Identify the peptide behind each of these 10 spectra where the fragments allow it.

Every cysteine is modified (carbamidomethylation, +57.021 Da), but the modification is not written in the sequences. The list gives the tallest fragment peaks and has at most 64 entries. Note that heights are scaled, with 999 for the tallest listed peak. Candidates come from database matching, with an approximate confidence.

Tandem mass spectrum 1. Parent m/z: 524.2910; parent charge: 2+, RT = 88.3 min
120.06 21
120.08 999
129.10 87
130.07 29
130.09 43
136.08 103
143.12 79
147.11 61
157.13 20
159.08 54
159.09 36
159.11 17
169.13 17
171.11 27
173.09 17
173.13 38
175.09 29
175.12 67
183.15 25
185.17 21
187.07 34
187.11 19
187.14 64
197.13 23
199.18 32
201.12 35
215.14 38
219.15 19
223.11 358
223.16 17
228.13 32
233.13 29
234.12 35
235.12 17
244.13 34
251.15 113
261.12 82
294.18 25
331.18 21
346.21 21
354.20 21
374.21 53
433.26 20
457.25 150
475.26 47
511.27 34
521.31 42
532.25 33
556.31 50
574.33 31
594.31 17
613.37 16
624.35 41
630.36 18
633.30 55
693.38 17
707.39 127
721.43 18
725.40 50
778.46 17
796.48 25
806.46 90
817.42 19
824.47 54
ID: LHPYITVFG isolated at M+1 0.98
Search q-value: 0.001
Protein match: Protocadherin-7 (PCDH7, O60245)
Peak annotations:
ion	m/z
y2	223.11
b2	251.15
b4	511.27
b5	624.35
b6	725.40
b7	824.47
b6-H2O	707.39
b6-H2O++	354.20
b7-H2O	806.46
a2	223.16
a7	796.48
internal-TV-CO	173.13
internal-IT-CO	187.14
internal-IT-H2O	197.13
internal-TV	201.12
internal-IT	215.14
internal-PY-CO	233.13
internal-HP	235.12
internal-PY	261.12
internal-PYI	374.21
internal-PYIT	475.26
internal-PYITV	574.33
immonium F	120.08
immonium Y	136.08

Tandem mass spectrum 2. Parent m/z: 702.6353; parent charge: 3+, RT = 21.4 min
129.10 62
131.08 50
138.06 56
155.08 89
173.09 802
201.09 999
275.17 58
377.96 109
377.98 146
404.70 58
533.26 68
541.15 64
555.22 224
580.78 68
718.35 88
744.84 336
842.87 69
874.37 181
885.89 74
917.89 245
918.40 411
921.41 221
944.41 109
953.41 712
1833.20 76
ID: AEASSGDHPTDTEM[Oxidation]KEEQK 0.15; AEASSGDH[Oxidation]PTDTEMKEEQK 0.15; AEASSGDHP[Oxidation]TDTEMKEEQK 0.10; none of these 0.60
Peak annotations (top candidate):
ion	m/z
y2	275.17
y4	533.26
y6++	404.70
y12++	744.84
y15++	874.37
y16++	917.89
b2	201.09
b10	953.41
y1-H2O	129.10
y16-CH4SO++	885.89
y17-H2O++	944.41
a2	173.09
y16++ M+1	918.40

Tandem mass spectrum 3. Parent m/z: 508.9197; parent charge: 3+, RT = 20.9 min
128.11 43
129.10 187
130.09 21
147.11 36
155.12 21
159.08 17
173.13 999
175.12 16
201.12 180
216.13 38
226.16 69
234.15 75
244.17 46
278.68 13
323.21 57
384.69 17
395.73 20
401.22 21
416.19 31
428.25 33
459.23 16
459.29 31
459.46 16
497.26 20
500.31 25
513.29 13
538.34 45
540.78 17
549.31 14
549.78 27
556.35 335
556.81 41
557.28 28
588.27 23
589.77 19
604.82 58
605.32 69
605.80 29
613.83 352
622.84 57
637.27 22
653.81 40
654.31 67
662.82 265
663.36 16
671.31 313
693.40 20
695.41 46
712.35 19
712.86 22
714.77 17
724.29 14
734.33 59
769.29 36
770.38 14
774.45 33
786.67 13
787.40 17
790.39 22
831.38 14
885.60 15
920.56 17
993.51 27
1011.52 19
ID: TVNSTRET[Phospho]PPKSK 0.70; TVNST[Phospho]RETPPKSK 0.25; TVNS[Phospho]TRETPPKSK 0.05
Protein match: Heterochromatin protein 1-binding protein 3 (HP1BP3, Q5SSJ5)
Peak annotations (top candidate):
ion	m/z
y1	147.11
y2	234.15
y4	459.29
y5	556.35
y5++	278.68
y10++	605.80
y11++	662.82
y12++	712.35
b2	201.12
y1-H2O	129.10
y1-NH3	130.09
y2-H2O	216.13
y5-H2O	538.34
y9-H3PO4++	513.29
y10-H3PO4++	556.81
y11-H3PO4++	613.83
y11-H2O++	653.81
y12-H3PO4++	663.36
b7-H2O	770.38
a2	173.13
internal-PK	226.16
internal-PPK	323.21
internal-NSTR	459.23
y12++ M+1	712.86

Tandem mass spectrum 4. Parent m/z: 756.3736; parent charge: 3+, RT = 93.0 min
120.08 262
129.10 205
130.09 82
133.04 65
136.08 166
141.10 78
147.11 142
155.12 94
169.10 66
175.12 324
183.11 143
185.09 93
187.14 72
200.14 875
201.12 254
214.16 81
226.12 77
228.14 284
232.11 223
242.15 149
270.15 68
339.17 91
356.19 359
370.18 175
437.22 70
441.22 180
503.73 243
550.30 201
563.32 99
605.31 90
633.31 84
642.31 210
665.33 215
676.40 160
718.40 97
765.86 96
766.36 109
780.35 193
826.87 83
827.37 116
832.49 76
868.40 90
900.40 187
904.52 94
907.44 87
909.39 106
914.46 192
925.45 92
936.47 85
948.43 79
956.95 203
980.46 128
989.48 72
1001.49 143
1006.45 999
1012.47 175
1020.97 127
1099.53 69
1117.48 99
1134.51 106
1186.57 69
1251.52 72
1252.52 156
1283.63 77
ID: NLQLFMENKDPRDDLFDR isolated at M+1 0.90
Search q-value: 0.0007
Protein match: DNA topoisomerase I, mitochondrial (TOP1MT, Q969P6)
Peak annotations:
ion	m/z
y1	175.12
y3	437.22
y4	550.30
y5	665.33
y6	780.35
b2	228.14
b3	356.19
b3-NH3	339.17
b16-NH3++	980.46
a2	200.14
immonium F	120.08

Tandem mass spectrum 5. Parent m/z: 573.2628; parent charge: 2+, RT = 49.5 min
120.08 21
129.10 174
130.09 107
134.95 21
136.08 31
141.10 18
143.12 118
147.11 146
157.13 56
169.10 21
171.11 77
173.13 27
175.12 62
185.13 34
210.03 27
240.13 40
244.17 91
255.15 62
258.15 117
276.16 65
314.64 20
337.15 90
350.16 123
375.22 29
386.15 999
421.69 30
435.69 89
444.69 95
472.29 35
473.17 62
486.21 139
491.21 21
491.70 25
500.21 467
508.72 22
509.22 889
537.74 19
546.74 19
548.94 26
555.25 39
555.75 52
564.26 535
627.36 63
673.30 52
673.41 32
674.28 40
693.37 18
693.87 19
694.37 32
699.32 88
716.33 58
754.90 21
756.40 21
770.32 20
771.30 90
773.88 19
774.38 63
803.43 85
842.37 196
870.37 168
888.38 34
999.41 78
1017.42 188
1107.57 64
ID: ALAAAGYDVEK, carrying a calcium ion in place of two protons (+37.947 Da) at an undetermined site 0.90
Peak annotations:
ion	m/z
y1	147.11
y2	276.16
y3	375.22
y10++	537.74
b2	185.13
b8	771.30
b9	870.37
b10	999.41
y1-H2O	129.10
y1-NH3	130.09
y2-H2O	258.15
a2	157.13
a9	842.37
p-H2O++	564.26
immonium Y	136.08

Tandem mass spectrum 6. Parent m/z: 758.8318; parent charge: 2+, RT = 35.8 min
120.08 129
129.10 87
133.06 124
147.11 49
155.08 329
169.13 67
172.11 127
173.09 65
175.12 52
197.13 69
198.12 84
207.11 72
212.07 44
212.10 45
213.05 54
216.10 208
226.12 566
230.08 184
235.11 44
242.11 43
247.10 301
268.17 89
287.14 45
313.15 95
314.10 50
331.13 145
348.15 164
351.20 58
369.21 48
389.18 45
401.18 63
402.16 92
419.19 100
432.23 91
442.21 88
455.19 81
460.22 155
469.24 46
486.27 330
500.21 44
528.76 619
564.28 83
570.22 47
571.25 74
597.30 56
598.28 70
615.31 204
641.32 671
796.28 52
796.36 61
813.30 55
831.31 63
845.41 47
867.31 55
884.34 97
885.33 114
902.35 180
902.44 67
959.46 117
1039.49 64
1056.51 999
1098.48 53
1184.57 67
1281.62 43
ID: EGANTDQDAPVATNN 0.90
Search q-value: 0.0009
Protein match: Sialic acid-binding Ig-like lectin 9 (SIGLEC9, Q9Y336)
Peptide ends: one end was not made by the enzyme
Peak annotations:
ion	m/z
y1	133.06
y2	247.10
y3	348.15
y4	419.19
y6	615.31
b8	831.31
b9	902.35
b11	1098.48
y2-NH3	230.08
y3-NH3	331.13
y4-H2O	401.18
y4-NH3	402.16
y6-H2O	597.30
y6-NH3	598.28
b5-H2O	455.19
b6-H2O	570.22
b8-H2O	813.30
b9-H2O	884.34
b9-NH3	885.33
internal-APV	268.17
internal-ANT	287.14
internal-PVAT	369.21

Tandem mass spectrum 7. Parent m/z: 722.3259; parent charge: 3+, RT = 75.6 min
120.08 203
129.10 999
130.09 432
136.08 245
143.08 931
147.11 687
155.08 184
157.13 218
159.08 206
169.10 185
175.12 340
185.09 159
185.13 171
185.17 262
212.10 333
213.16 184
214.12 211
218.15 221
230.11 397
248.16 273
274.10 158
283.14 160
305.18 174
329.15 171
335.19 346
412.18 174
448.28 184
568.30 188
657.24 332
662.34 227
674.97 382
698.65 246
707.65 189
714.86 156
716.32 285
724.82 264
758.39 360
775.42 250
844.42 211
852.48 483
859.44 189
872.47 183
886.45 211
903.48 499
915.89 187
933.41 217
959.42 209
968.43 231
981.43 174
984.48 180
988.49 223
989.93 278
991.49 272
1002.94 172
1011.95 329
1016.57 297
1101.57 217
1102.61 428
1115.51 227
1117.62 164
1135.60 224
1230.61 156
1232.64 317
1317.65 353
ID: AASADSTTEGTPADGFTVLSTK plus a calcium ion in place of two protons (+37.947 Da), site not determined 0.40; none of these 0.60
Peak annotations:
ion	m/z
y1	147.11
y2	248.16
y3	335.19
y4	448.28
y8	852.48
y11	1135.60
y11++	568.30
y19++	968.43
y20++	1011.95
y20+++	674.97
y21+++	698.65
b2	143.08
b3	230.11
y1-H2O	129.10
y1-NH3	130.09
y20-H2O++	1002.94
b3-H2O	212.10
b4-H2O	283.14
p-H2O+++	716.32
internal-SAD	274.10
immonium F	120.08

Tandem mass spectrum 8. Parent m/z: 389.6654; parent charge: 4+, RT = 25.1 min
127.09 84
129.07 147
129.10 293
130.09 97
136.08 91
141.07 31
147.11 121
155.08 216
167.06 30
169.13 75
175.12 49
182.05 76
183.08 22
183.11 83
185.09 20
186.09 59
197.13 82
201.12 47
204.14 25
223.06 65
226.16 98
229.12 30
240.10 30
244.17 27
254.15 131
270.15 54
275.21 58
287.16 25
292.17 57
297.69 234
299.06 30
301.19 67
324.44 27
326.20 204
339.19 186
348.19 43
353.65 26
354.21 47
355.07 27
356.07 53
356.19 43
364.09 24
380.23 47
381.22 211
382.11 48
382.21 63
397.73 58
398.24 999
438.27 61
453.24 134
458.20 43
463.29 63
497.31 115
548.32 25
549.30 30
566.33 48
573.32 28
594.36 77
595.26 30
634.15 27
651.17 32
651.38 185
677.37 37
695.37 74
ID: AQHEDQVEQYKK and an iron(III) ion in place of three protons (+52.911 Da), position not fixed by the fragments 0.90
Protein match: Prelamin-A/C (LMNA, P02545)
Peak annotations:
ion	m/z
y1	147.11
y2	275.21
y3	438.27
y4	566.33
y5	695.37
y5++	348.19
y6++	397.73
b5	634.15
y1-H2O	129.10
y1-NH3	130.09
y4-H2O	548.32
y4-NH3	549.30
y5-H2O	677.37
y5-H2O++	339.19
y7-NH3++	453.24
b2-NH3	183.08
immonium Y	136.08

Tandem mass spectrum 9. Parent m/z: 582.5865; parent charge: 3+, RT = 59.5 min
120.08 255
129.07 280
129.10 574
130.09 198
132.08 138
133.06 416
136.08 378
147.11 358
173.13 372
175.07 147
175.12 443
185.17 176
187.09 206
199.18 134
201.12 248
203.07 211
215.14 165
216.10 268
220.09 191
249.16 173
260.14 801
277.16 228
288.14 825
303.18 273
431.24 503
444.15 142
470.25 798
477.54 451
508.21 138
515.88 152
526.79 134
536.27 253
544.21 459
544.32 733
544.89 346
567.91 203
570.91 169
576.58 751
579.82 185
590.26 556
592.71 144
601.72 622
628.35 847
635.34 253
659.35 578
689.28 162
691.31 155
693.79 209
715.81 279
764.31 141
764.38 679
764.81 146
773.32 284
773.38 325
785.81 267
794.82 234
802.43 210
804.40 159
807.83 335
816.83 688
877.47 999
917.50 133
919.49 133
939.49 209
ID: LSDGQGFTQDDIQAGR plus a calcium ion in place of two protons (+37.947 Da), site not determined 0.90
Protein match: Chondroitin sulfate proteoglycan 4 (CSPG4, Q6UVK1)
Peak annotations:
ion	m/z
y1	175.12
y3	303.18
y4	431.24
y5	544.32
y6	659.35
y13++	715.81
y13+++	477.54
y14++	773.32
y14+++	515.88
y15++	816.83
y15+++	544.89
b2	201.12
y14-H2O++	764.31
y14-NH3++	764.81
y15-H2O++	807.83
a2	173.13
p-H2O+++	576.58
immonium F	120.08

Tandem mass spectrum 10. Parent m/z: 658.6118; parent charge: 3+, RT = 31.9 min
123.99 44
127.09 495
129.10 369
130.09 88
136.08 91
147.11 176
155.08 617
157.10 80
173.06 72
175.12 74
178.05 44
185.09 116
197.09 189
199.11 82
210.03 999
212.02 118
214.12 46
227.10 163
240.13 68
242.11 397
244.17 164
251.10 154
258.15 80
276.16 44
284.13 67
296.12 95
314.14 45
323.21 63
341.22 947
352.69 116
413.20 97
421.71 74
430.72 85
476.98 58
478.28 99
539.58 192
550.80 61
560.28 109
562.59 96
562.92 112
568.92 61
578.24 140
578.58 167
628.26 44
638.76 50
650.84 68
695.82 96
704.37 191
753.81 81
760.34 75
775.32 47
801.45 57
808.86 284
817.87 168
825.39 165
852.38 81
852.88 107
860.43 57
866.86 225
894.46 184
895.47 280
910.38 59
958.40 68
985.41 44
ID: GPSPEGSSSTESS[Phospho]PEHPPK 0.65; GPSPEGSSSTES[Phospho]SPEHPPK 0.30
Protein match: Serine/arginine repetitive matrix protein 2 (SRRM2, Q9UQ35)
Peak annotations (top candidate):
ion	m/z
y1	147.11
y2	244.17
y3	341.22
y4	478.28
y6	704.37
y6++	352.69
y8	958.40
y14++	753.81
y16++	866.86
y16+++	578.24
y17++	910.38
b2	155.08
b3	242.11
y1-H2O	129.10
y1-NH3	130.09
y3-H2O	323.21
y8-H3PO4	860.43
y8-H3PO4++	430.72
y16-H3PO4++	817.87
a2	127.09
a3	214.12
internal-PS-CO	157.10
internal-PS	185.09
internal-PE-CO	199.11
internal-PE	227.10
internal-PEG	284.13
internal-SPE-H2O	296.12
internal-SPE	314.14
y16+++ M+1	578.58

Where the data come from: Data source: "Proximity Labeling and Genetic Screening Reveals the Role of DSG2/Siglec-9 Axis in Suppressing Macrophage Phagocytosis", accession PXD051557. Source organism: Homo sapiens. The study seeks cell-surface ligands of the immunosuppressive receptor Siglec-9 on A375 melanoma cells by APEX2 proximity labeling with a dimeric Siglec-9–APEX2–Fc bait, compared with a sialic acid-binding-deficient mutant bait, followed by streptavidin enrichment and label-free proteomics. Hits were cross-checked with CRISPR knockout screening, identifying DSG2 as a key ligand. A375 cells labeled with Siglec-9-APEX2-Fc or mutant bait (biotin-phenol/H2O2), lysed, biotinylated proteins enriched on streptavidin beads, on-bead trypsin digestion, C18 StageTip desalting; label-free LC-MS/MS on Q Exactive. Recorded for this sample: strain: A375 melanoma cell line; material: cells; extract: streptavidin enrichment of biotinylated proteins. The digest was prepared with trypsin. The spectra come from Q Exactive, and fragmentation was by HCD.